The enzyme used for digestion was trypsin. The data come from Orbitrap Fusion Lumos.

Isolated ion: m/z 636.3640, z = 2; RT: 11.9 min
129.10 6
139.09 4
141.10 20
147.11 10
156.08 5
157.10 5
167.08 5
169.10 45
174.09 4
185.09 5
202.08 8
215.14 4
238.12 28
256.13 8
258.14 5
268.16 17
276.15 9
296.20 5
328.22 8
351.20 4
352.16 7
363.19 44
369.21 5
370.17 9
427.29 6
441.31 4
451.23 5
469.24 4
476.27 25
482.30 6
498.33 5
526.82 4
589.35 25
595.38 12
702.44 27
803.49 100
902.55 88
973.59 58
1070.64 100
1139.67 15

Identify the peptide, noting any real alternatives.
GGSPAVTLLISEK, high, 99%

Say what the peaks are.
ion	m/z
y7+	803.49
y10+	1070.64
y8+	902.55
y9+	973.59
int(PA)	169.10
y3+	363.19
int(SPA-H2O)	238.12
y6+	702.44
y4+	476.27
y5+	589.35
int(PA-CO)	141.10
int(PAV)	268.16
y11-H2O+	1139.67
int(PAVTLL)	595.38
y1+	147.11
y2+	276.15
b5+	370.17
int(TLL)	328.22
b3+	202.08
int(SPA)	256.13
b5-H2O+	352.16
int(VTLL)	427.29
y1-H2O+	129.10
int(PAVTL)	482.30
b6-H2O+	451.23
int(SP)	185.09
int(SP-H2O)	167.08
int(SP-CO)	157.10
int(PAVT)	369.21
y2-H2O+	258.14
int(TLLI)	441.31
b6+	469.24
a3+	174.09
int(TL)	215.14
y10-H2O++	526.82